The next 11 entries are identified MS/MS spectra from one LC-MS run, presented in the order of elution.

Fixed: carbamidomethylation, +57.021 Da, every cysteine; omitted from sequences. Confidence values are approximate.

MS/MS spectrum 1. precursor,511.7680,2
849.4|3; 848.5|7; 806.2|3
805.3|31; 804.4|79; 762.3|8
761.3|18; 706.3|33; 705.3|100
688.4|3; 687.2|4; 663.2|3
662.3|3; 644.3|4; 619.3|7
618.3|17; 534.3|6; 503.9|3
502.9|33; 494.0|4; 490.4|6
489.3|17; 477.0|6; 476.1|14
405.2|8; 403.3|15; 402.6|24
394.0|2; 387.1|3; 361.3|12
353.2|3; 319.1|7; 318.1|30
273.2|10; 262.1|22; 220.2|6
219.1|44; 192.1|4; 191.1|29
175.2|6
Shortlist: {"AFVSEQVSR": 0.99}
Mass error: +2.1 ppm
Bonds covered: 8 of 8
Fragment annotation: 175.2 = y1, 191.1 = a2, 219.1 = b2, 262.1 = y2, 318.1 = b3, 353.2 = y6(2+), 361.3 = y3, 402.6 = y7(2+), 405.2 = b4, 476.1 = y8(2+), 489.3 = y4, 490.4 = y4 13C, 502.9 = prec-H2O(2+), 534.3 = b5, 618.3 = y5, 619.3 = y5 13C, 644.3 = b6-H2O, 662.3 = b6, 687.2 = y6-H2O, 705.3 = y6, 706.3 = y6 13C, 761.3 = b7, 762.3 = b7 13C, 804.4 = y7, 805.3 = y7 13C, 848.5 = b8, 849.4 = b8 13C

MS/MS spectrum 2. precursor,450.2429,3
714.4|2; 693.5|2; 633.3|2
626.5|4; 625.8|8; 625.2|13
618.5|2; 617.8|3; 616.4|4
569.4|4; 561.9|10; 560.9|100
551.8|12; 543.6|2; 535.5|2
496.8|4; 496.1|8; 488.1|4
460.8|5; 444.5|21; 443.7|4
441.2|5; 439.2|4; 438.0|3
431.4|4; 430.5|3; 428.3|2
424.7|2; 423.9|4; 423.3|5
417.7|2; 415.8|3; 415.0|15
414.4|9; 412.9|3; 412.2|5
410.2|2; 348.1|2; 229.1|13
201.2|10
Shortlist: {"VEEAFKDQIAAK": 0.99}
Mass error: +2.5 ppm
Bonds covered: 4 of 11
Fragment annotation: 201.2 = a2 or y2-NH3, 229.1 = b2, 444.5 = prec-H2O(3+), 460.8 = y8(2+), 496.1 = y9(2+), 551.8 = y10-H2O(2+), 560.9 = y10(2+), 625.2 = y11(2+)

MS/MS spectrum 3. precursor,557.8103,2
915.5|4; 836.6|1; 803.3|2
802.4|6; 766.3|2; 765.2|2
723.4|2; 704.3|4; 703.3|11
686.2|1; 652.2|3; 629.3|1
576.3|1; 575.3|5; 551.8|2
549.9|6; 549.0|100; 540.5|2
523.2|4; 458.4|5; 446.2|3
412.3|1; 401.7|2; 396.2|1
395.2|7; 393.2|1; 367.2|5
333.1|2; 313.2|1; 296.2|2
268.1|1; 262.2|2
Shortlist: {"QAIVQEIADK": 0.99}
Mass error: +2.7 ppm
Bonds covered: 6 of 9
Fragment annotation: 333.1 = y3, 395.2 = b4-NH3, 396.2 = b4-NH3 13C, 446.2 = y4, 458.4 = y8(2+), 523.2 = b5-NH3, 549.0 = prec-H2O(2+), 575.3 = y5, 576.3 = y5 13C, 652.2 = b6-NH3, 703.3 = y6, 704.3 = y6 13C, 802.4 = y7, 803.3 = y7 13C, 915.5 = y8

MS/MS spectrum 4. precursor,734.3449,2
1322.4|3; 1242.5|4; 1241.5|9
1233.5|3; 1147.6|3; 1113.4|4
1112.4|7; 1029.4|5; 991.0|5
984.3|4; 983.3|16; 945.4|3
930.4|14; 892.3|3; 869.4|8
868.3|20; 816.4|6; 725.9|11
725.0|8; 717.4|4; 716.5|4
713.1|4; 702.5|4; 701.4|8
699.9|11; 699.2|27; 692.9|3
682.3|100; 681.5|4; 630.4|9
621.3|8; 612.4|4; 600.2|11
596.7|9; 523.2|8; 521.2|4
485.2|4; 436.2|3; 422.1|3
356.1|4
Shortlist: {"LIEEDPTM[Oxidation]SFNR": 0.99}
Mass error: +2.8 ppm
Bonds covered: 6 of 11
Fragment annotation: 356.1 = b3, 436.2 = y3, 485.2 = b4, 523.2 = y4, 600.2 = b5, 621.3 = y10(2+), 868.3 = y7, 869.4 = y7 13C, 945.4 = b8, 983.3 = y8, 984.3 = y8 13C, 1112.4 = y9, 1113.4 = y9 13C, 1241.5 = y10, 1242.5 = y10 13C

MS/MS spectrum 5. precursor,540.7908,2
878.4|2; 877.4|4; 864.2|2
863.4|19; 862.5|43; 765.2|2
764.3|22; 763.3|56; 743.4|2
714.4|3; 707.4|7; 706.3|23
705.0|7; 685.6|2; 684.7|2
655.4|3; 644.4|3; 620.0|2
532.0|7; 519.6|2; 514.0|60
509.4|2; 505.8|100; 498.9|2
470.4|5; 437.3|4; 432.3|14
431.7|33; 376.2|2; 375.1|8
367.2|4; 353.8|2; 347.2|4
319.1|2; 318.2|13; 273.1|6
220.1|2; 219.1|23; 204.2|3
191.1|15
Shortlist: {"AFVGPELYGK": 0.99}
Mass error: +1.8 ppm
Bonds covered: 5 of 9
Fragment annotation: 191.1 = a2, 204.2 = y2, 219.1 = b2, 318.2 = b3, 347.2 = a4, 353.8 = y6(2+), 367.2 = y3, 375.1 = b4, 376.2 = b4 13C, 431.7 = y8(2+), 532.0 = prec-H2O(2+), 706.3 = y6, 707.4 = y6 13C, 714.4 = b7, 763.3 = y7, 764.3 = y7 13C, 862.5 = y8, 863.4 = y8 13C, 877.4 = b8, 878.4 = b8 13C

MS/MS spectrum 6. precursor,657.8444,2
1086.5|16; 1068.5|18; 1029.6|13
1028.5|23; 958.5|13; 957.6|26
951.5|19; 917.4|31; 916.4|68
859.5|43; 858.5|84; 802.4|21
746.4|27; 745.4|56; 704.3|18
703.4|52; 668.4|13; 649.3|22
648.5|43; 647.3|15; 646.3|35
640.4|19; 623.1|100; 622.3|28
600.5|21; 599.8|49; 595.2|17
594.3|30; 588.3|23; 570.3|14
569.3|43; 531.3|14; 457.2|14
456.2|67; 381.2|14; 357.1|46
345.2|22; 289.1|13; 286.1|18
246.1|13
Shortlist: {"EVAVNVDWINR": 0.99}
Mass error: +1.1 ppm
Bonds covered: 6 of 10
Fragment annotation: 289.1 = y2, 381.2 = b4-H2O, 588.3 = y4, 594.3 = b6-H2O, 648.5 = prec-H2O(2+), 703.4 = y5, 704.3 = y5 13C, 802.4 = y6, 916.4 = y7, 917.4 = y7 13C, 1068.5 = y9-H2O, 1086.5 = y9

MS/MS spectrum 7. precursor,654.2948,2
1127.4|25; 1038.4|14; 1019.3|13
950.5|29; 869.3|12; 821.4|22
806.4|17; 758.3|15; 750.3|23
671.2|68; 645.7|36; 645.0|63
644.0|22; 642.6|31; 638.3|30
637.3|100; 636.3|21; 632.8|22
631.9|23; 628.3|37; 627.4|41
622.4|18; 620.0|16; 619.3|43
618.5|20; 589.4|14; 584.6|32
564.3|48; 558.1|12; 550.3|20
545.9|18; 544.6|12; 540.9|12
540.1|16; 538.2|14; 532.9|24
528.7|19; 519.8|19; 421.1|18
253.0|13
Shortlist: {"DIEEAISEMDR": 0.99}
Mass error: +3.0 ppm
Bonds covered: 6 of 10
Fragment annotation: 421.1 = y3, 540.1 = b5-H2O or y9(2+), 550.3 = y4, 558.1 = b5, 637.3 = y5, 638.3 = y5 13C, 645.0 = prec-H2O(2+), 671.2 = b6, 750.3 = y6, 758.3 = b7, 821.4 = y7, 869.3 = b8-H2O, 950.5 = y8

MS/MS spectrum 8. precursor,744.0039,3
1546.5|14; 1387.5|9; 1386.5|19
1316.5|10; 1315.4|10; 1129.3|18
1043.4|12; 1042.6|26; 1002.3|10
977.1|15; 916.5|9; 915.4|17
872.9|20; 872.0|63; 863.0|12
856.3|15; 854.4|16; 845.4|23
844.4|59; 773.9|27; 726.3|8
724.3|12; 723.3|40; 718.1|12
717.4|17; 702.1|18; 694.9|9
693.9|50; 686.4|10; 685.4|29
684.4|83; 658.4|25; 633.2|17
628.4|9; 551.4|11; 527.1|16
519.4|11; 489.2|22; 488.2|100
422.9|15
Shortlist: {"M[Oxidation]SEYTLDCLGEACPVPLMK": 0.90}
Mass error: +3.3 ppm
Bonds covered: 9 of 18
Fragment annotation: 422.9 = y7(2+), 488.2 = y4, 489.2 = y4 13C, 527.1 = b4, 551.4 = y10(2+), 658.4 = b11(2+), 684.4 = y6, 685.4 = y6 13C, 693.9 = b12(2+), 723.3 = b6-H2O, 724.3 = b6-H2O 13C, 773.9 = b13(2+), 844.4 = y7, 845.4 = y7 13C, 856.3 = b7, 863.0 = b15-H2O(2+), 872.0 = b15(2+), 915.4 = y8, 916.5 = y8 13C, 977.1 = b17(2+), 1042.6 = b18(2+), 1129.3 = b9, 1315.4 = b11, 1316.5 = b11 13C, 1386.5 = b12, 1387.5 = b12 13C, 1546.5 = b13

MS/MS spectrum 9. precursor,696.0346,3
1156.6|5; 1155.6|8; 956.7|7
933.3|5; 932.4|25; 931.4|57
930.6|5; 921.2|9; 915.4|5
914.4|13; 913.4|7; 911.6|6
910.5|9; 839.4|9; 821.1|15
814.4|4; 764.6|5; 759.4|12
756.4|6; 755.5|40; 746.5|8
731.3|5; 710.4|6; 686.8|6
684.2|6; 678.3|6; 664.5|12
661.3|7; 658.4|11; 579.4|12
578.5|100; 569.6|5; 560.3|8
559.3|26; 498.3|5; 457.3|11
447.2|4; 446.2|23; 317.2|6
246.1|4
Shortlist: {"INNM[Oxidation]EITVPEGITVLEAAR": 0.90}
Mass error: +2.1 ppm
Bonds covered: 9 of 18
Fragment annotation: 246.1 = y2, 317.2 = y3, 446.2 = y4, 447.2 = y4 13C, 559.3 = y5, 560.3 = y5 13C, 578.5 = y11(2+), 658.4 = y6, 664.5 = b12(2+), 678.3 = y13(2+), 731.3 = b6, 755.5 = b14-H2O(2+), 759.4 = y7, 764.6 = b14(2+), 814.4 = b7-H2O, 821.1 = b15(2+), 913.4 = b8-H2O, 914.4 = b8-NH3, 915.4 = b8-NH3 13C, 921.2 = b17(2+) or y17-H2O(2+), 931.4 = b8, 932.4 = b8 13C, 956.7 = b18(2+), 1155.6 = y11, 1156.6 = y11 13C

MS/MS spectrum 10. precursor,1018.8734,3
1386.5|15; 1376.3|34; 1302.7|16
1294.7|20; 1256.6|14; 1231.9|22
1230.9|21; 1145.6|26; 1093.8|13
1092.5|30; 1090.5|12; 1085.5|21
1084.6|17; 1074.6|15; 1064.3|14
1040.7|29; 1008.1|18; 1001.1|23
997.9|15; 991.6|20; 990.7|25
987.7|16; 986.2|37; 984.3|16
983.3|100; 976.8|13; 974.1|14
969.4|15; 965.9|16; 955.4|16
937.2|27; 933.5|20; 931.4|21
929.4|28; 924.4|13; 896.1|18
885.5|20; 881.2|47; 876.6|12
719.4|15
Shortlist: {"GLLSEEEIGRPLPFGDAQAVVDLTELTGK": 0.90}
Mass error: +2.1 ppm
Bonds covered: 9 of 28
Fragment annotation: 876.6 = y8, 881.2 = y17(2+), 955.4 = b18(2+), 986.2 = y19(2+), 1040.7 = b20(2+), 1064.3 = y20(2+), 1074.6 = y10, 1084.6 = b10, 1090.5 = b21(2+), 1092.5 = y21(2+), 1145.6 = y11, 1256.6 = y12-NH3, 1294.7 = b12, 1386.5 = y26(2+)

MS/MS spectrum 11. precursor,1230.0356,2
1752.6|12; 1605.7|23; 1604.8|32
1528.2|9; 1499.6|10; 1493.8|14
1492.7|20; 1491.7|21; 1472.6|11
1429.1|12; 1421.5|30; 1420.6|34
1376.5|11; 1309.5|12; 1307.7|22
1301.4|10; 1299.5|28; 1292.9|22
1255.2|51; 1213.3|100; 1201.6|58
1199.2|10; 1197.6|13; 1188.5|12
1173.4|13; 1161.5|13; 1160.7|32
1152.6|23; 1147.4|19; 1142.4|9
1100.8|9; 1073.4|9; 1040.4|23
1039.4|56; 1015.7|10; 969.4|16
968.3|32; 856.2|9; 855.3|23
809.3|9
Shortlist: {"FPAIAAEMEAEFLALM[Oxidation]EGSGDDE": 0.90}
Mass error: +0.4 ppm
Bonds covered: 6 of 22
Fragment annotation: 855.3 = y8, 856.2 = y8 13C, 968.3 = y9, 969.4 = y9 13C, 1039.4 = y10, 1040.4 = y10 13C, 1142.4 = b11-H2O, 1152.6 = y11, 1160.7 = b11, 1161.5 = b11 13C, 1299.5 = y12, 1307.7 = b12, 1420.6 = b13, 1421.5 = b13 13C, 1491.7 = b14, 1492.7 = b14 13C, 1499.6 = y14, 1604.8 = b15, 1605.7 = b15 13C

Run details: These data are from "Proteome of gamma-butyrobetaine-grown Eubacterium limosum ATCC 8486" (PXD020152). Organism(s): Eubacterium limosum. Sample details: strain: ATCC 8486; genome: CP019962.1; material: cells; treatment: gamma-butyrobetaine as growth substrate; dose: 50 mM; medium: defined anaerobic low salt medium. The digest was prepared with trypsin. Mass spectrometer: Orbitrap Fusion. Fragment masses are of low resolution, good to about 0.5 m/z.